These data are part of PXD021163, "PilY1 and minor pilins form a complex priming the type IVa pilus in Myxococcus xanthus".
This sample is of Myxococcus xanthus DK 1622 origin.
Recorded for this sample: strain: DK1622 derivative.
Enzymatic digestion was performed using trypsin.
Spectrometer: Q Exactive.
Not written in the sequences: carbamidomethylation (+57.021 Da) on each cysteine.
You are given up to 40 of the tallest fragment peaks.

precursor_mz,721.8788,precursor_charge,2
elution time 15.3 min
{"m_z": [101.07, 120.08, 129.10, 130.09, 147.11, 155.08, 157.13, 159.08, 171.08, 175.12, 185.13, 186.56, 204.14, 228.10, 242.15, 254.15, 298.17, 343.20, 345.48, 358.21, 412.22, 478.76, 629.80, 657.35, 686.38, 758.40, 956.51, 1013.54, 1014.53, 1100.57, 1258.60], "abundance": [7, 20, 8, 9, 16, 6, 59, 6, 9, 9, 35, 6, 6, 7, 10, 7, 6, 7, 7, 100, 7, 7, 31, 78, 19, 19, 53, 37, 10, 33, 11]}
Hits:
1) ALGTSGPTTPTTPGGK (high, 99%)
PTMs: none | Molecular formula: C61H103N17O23 | Calculated monoisotopic mass: 1441.7413 Da | Mass error: +1.2 ppm | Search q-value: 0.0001 | Protein: N-acetylmuramoyl-L-alanine amidase (MXAN_0987, Q1DDM5)
Matched peaks: y1-H2O 129.10, y1-NH3 130.09, y1 147.11, internal-GP 155.08, a2 157.13, internal-GT 159.08, b2 185.13, y2 204.14, b3 242.15, b4 343.20, y4 358.21, b5-H2O 412.22, y10^2 478.76, y7 657.35, y8 758.40, y10 956.51, y11 1013.54, y12 1100.57, y14 1258.60